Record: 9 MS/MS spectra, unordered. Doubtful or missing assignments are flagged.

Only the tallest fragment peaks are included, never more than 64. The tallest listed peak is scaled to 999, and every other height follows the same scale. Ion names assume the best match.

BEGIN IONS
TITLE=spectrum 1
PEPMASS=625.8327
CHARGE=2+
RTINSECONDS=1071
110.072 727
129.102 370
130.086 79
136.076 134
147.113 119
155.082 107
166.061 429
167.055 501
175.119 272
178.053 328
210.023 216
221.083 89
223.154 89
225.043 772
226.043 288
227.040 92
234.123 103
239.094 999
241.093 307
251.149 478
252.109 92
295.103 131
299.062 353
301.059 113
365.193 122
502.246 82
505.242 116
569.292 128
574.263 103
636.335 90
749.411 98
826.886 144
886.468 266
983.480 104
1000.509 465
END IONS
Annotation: y1 = 147.11, y5 = 636.34, y6 = 749.41, y7 = 886.47, y8 = 1000.51, y9++ = 569.29, b2 = 251.15, b3 = 365.19, b4 = 502.25, y1-H2O = 129.10, y1-NH3 = 130.09, y8-NH3 = 983.48, a2 = 223.15, imm(H) = 110.07
Assignment: IHNHLPEIQK with a sodium ion in place of a proton (+21.982 Da); the site is not settled - probable
Organism: Homo sapiens

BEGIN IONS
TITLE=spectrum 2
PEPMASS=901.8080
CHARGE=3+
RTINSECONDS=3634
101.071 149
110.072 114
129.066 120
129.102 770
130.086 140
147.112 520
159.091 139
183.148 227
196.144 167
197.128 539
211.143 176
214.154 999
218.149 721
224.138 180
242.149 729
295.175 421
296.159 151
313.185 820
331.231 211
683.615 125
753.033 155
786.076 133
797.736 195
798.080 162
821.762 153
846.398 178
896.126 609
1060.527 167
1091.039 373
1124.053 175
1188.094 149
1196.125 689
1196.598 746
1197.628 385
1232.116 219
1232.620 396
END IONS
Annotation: y1 = 147.11, y2 = 218.15, y3 = 331.23, y9 = 1060.53, y18++ = 1091.04, y20++ = 1196.13, b2 = 242.15, b3 = 313.19, y1-H2O = 129.10, y1-NH3 = 130.09, b2-H2O = 224.14, b3-H2O = 295.18, b3-NH3 = 296.16, a1 = 101.07, a2 = 214.15, precursor-NH3+++ = 896.13, int(PI-CO) = 183.15, int(PI) = 211.14, imm(H) = 110.07, imm(W) = 159.09
Assignment: QLAPIWDKLGETYKDHENIVIAK with a sodium ion in place of a proton (+21.982 Da); the site is not settled - possible

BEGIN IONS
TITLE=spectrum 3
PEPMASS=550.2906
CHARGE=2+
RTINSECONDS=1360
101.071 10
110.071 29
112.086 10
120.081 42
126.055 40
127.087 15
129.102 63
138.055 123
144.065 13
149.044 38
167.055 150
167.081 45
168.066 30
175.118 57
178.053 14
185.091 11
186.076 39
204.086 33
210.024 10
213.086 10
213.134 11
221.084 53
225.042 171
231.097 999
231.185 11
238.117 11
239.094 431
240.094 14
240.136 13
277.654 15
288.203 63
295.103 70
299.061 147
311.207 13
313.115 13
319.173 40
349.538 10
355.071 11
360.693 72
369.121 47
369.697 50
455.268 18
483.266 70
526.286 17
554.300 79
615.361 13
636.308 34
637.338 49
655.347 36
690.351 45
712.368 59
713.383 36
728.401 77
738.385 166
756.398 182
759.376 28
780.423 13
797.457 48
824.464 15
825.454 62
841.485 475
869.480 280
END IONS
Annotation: y2 = 231.10, b5 = 483.27, b6 = 554.30, b6++ = 277.65, b7 = 655.35, b8 = 756.40, b9 = 869.48, y2-H2O = 213.09, b7-H2O = 637.34, b7-H2O++ = 319.17, b8-H2O = 738.39, b8-H2O++ = 369.70, a5 = 455.27, a8 = 728.40, a9 = 841.49, imm(R-NH3) = 112.09
Assignment: RTGPAATTLPD - confident
Mods: none
Organism: Homo sapiens

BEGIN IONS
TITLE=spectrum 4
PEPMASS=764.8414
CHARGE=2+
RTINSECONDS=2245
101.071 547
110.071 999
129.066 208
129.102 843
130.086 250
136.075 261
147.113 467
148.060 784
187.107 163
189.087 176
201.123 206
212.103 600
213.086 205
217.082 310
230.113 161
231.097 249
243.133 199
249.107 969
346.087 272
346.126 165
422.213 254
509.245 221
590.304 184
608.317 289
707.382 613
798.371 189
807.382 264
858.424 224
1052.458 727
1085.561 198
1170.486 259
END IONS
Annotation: y1 = 148.06, y2 = 249.11, b4 = 422.21, b5 = 509.25, b6 = 608.32, b7 = 707.38, b10 = 1052.46, y2-H2O = 231.10, y3-H2O = 346.13, b6-H2O = 590.30, int(SV) = 187.11, int(DT-CO) = 189.09, int(DT) = 217.08, int(DDD) = 346.09, imm(H) = 110.07
Assignment: NGLHSVVDDDLDTE - confident
Mods: none
Organism: Homo sapiens

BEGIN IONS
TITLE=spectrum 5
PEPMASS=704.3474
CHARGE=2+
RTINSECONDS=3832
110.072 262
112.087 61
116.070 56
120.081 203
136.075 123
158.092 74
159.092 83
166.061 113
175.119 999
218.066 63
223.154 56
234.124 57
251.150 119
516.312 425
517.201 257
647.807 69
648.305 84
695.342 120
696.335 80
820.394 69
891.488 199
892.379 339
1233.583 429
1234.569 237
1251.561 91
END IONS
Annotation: y1 = 175.12, y4 = 516.31, y7 = 891.49, y10++ = 647.81, b2 = 251.15, b4 = 517.20, b7 = 892.38, b10 = 1233.58, y1-NH3 = 158.09, a2 = 223.15, precursor-H2O++ = 695.34, imm(H) = 110.07, imm(R-NH3) = 112.09, imm(F) = 120.08, y10++ 13C = 648.31
Assignment: IHEDIFDIIDR and a sodium ion in place of a proton (+21.982 Da), position not fixed by the fragments - probable

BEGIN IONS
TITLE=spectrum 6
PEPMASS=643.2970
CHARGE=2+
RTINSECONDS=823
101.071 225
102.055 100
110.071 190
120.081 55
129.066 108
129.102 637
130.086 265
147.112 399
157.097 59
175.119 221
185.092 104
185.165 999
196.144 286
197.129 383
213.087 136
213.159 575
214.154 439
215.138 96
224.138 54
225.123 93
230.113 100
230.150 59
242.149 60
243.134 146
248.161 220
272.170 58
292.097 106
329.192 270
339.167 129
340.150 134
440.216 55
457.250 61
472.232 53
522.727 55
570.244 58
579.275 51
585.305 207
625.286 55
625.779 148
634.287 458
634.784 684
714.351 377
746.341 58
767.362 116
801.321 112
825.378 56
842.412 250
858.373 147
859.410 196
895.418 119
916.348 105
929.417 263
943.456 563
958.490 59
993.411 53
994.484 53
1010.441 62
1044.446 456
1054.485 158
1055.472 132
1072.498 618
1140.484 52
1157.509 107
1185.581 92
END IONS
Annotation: y1 = 147.11, y2 = 248.16, y8 = 858.37, y9 = 929.42, y10 = 1044.45, y10++ = 522.73, y11++ = 579.28, b2 = 242.15, y1-H2O = 129.10, y1-NH3 = 130.09, y2-H2O = 230.15, b2-H2O = 224.14, b2-NH3 = 225.12, b3-H2O = 339.17, b3-NH3 = 340.15, a1 = 101.07, a2 = 214.15, precursor-H2O++ = 634.29, precursor-NH3++ = 634.78, imm(E) = 102.06
Assignment: QLDAGEEATTTK + a sodium ion in place of a proton (+21.982 Da) (site open) - probable
Organism: Homo sapiens

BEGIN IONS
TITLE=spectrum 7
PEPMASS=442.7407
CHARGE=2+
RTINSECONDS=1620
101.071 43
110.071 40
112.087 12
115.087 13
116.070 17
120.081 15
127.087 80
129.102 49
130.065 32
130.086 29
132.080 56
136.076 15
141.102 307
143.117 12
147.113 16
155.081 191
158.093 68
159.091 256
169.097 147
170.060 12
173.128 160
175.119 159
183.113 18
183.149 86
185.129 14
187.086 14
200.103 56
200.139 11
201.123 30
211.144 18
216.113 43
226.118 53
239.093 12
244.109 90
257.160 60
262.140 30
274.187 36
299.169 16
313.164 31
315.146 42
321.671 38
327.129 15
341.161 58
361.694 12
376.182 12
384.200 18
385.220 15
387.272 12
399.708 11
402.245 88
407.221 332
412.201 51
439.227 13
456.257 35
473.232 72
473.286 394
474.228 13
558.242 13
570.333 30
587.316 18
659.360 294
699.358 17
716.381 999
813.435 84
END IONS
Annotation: y1 = 175.12, y2 = 274.19, y3 = 402.25, y4 = 473.29, y5 = 659.36, y6 = 716.38, y7 = 813.44, y7++ = 407.22, b2 = 169.10, b3 = 226.12, b4 = 412.20, y1-NH3 = 158.09, y2-NH3 = 257.16, y3-NH3 = 385.22, y4-NH3 = 456.26, y5-NH3++ = 321.67, y6-NH3 = 699.36, a2 = 141.10, a4 = 384.20, int(PG-CO) = 127.09, int(PG) = 155.08, int(AQ) = 200.10, int(GW-CO) = 216.11, int(GW) = 244.11, int(AQV) = 299.17, int(GWA) = 315.15, int(PGW) = 341.16, imm(Q) = 101.07, imm(R-NH3) = 112.09, imm(W) = 159.09
Assignment: APGWAQVR - confident
Mods: none
Organism: Homo sapiens

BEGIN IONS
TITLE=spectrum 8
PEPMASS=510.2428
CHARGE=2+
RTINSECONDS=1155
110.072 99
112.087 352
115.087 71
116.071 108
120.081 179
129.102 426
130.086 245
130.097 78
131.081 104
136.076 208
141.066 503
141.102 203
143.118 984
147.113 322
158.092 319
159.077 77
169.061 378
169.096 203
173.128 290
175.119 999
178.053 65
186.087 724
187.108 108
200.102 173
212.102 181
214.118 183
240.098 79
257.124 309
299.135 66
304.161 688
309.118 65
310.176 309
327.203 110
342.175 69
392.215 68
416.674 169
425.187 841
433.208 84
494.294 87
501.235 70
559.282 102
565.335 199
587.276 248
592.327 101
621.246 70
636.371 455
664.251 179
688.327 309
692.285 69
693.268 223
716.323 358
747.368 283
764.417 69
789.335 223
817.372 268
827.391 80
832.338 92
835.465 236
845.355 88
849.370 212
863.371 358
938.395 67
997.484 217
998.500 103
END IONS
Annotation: y1 = 175.12, y2 = 304.16, y3 = 433.21, y7 = 849.37, y7++ = 425.19, b6 = 587.28, b7 = 716.32, b8 = 845.36, y1-NH3 = 158.09, y5-NH3 = 664.25, y7-NH3 = 832.34, y7-NH3++ = 416.67, a2 = 143.12, a6 = 559.28, a7 = 688.33, a8 = 817.37, precursor-H2O++ = 501.24, imm(R-NH3) = 112.09
Assignment: GIPAPEEER + a sodium ion in place of a proton (+21.982 Da) (site open) - probable
Organism: Homo sapiens

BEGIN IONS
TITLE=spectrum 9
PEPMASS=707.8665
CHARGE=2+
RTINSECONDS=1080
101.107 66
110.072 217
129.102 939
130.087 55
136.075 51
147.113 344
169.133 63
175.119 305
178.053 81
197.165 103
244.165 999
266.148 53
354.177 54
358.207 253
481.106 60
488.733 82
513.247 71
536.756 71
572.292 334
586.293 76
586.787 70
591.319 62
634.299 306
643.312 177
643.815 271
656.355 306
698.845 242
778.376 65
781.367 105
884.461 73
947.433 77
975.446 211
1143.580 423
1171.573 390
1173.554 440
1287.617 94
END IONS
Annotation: y1 = 147.11, y2 = 244.17, y8 = 884.46, y11 = 1173.55, y12++ = 643.82, b7 = 781.37, b9 = 975.45, b10++ = 536.76, b11 = 1171.57, b11++ = 586.29, y1-H2O = 129.10, y1-NH3 = 130.09, a1 = 101.11, a11 = 1143.58, imm(H) = 110.07
Assignment: KISSDLDGHPVPK with a sodium ion in place of a proton (+21.982 Da); the site is not settled - probable
Organism: Homo sapiens

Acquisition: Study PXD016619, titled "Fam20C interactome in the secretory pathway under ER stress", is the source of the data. This sample is of Homo sapiens origin. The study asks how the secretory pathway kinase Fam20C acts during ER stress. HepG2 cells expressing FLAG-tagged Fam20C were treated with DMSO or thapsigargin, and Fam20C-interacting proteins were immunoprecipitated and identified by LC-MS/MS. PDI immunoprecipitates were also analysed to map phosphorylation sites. Recorded for this sample: strain: HepG2; material: cells; genotype: FLAG-tagged Fam20C overexpression; extract: anti-FLAG immunoprecipitation, in-gel digest. Protease used: trypsin. Note that the data were acquired on Q Exactive with HCD fragmentation.